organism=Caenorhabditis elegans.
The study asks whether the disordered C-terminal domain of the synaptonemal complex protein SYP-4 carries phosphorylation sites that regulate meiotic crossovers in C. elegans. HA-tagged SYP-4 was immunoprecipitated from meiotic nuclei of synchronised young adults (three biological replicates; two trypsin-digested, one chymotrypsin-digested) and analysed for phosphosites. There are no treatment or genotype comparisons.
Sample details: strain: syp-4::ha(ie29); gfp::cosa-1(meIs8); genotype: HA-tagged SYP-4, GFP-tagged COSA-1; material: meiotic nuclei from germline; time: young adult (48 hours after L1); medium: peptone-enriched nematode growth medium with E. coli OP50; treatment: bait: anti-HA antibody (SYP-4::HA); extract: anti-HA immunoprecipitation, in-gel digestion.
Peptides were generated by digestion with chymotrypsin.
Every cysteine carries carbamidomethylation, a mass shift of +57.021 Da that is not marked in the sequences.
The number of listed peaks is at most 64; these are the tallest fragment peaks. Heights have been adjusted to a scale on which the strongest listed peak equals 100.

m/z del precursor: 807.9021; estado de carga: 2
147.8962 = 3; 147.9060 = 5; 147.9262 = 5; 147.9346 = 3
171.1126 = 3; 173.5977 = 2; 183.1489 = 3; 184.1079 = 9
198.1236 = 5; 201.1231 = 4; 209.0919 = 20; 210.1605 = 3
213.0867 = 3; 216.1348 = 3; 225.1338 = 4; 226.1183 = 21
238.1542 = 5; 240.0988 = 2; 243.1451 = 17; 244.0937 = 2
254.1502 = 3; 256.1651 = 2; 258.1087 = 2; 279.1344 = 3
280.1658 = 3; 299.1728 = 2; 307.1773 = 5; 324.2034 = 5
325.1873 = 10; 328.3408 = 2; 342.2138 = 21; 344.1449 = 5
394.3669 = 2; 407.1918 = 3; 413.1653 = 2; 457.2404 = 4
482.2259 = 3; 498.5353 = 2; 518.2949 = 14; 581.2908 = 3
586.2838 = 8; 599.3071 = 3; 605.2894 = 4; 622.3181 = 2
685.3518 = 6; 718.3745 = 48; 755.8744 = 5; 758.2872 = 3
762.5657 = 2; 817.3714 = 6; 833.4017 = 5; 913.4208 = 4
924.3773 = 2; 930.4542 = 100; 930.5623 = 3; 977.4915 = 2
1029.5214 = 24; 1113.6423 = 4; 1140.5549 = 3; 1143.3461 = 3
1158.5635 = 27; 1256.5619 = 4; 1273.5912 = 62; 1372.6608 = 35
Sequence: NKVDEVPDAETREL (almost certain, 99%)
Modified residues: none
Monoisotopic mass: 1613.7897 Da
Share of listed intensity explained: 74%
Cleavages seen: 8 of 13
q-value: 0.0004
Annotation:
m/z 213.0867: int. PD
m/z 225.1338: b2-H2O+
m/z 226.1183: b2-NH3+
m/z 243.1451: b2+
m/z 324.2034: b3-H2O+
m/z 325.1873: b3-NH3+
m/z 342.2138: b3+
m/z 344.1449: int. VDE
m/z 413.1653: int. PDAE
m/z 457.2404: b4+
m/z 518.2949: y4+
m/z 586.2838: b5+
m/z 685.3518: b6+
m/z 718.3745: y6+
m/z 833.4017: y7+
m/z 913.4208: y8-NH3+
m/z 930.4542: y8+
m/z 1029.5214: y9+
m/z 1140.5549: y10-H2O+
m/z 1158.5635: y10+
m/z 1256.5619: y11-NH3+
m/z 1273.5912: y11+
m/z 1372.6608: y12+